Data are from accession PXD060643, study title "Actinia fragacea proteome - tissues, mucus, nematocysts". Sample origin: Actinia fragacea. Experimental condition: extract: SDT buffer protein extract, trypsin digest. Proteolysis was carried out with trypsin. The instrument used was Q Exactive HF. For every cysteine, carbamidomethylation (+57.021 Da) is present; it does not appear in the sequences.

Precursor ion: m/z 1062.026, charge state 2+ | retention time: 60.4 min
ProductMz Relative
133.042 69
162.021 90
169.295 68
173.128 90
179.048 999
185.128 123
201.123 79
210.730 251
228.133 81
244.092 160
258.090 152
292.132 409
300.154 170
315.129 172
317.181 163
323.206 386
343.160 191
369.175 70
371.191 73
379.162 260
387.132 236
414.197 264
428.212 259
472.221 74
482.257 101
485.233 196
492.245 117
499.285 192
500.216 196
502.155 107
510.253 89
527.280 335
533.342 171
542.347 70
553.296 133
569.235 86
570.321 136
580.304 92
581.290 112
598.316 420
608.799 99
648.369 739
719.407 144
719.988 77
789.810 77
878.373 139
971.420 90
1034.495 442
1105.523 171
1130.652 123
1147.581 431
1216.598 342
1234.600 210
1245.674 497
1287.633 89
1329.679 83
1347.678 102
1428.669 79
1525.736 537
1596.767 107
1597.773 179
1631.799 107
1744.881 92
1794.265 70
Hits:
* LADQVAPPKPIDPCEISLC	99%
Calculated monoisotopic mass: 2122.0439 Da | Share of listed intensity explained: 70% | Bond coverage: 12 of 18 | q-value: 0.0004 | Protein match: Neurogenic locus notch homolog protein 1-like isoform X1 (LOC116305499, A0A6P8IW82) | Measured neutral mass: 2122.037 Da
Peak annotations: Imm-C(cam) = 133.04 | int IS-CO = 173.13 | y1 = 179.05 | b2 = 185.13 | int IS = 201.12 | int QV = 228.13 | int DQ = 244.09 | int PC = 258.09 | y2 = 292.13 | b3 = 300.15 | int ADQ = 315.13 | int PPK = 323.21 | int DQV = 343.16 | y3 = 379.16 | int PCE = 387.13 | int ADQV = 414.20 | b4 = 428.21 | y4 = 492.25 | a5 = 499.29 | int PCEI = 500.22 | int DPCE = 502.16 | b5-NH3 = 510.25 | b5 = 527.28 | int PPKPI = 533.34 | a6 = 570.32 | b6-H2O = 580.30 | b6-NH3 = 581.29 | b6 = 598.32 | int PPKPID = 648.37 | y7 = 878.37 | b11 = 1130.65 | b12 = 1245.67 | y12 = 1428.67 | y13 = 1525.74 | y14 = 1596.77 | y14+i = 1597.77 | b15 = 1631.80 | b16 = 1744.88